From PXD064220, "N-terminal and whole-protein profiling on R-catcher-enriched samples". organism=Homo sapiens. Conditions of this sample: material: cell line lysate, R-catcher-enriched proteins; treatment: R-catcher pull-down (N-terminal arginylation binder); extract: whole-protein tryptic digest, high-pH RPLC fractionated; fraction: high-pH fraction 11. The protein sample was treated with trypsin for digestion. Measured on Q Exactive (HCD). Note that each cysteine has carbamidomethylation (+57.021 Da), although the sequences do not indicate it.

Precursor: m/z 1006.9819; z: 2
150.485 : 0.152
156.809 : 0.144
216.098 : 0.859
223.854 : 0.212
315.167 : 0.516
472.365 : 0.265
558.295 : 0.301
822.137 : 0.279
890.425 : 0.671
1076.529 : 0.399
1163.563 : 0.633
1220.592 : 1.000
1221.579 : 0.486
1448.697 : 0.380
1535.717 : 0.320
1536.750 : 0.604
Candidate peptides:
1) TNVYSDLGSSVSSSAGQTPR (confidence 90%)
Modifications: none | Error: +2.3 ppm | Share of listed intensity explained: 70% | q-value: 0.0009 | Measured neutral mass: 2011.949 Da | Residues whose order the peaks leave open: T1-N2, D6-L7, S10-V11, S12-A15, G16-R20
Identified fragments:
| m/z | ion |
|---|---|
| 558.30 | y5 |
| 890.43 | y9 |
| 1076.53 | y11 |
| 1163.56 | y12 |
| 1220.59 | y13 |
| 1448.70 | y15 |
| 1535.72 | y16 |
| 216.10 | b2 |
| 315.17 | b3 |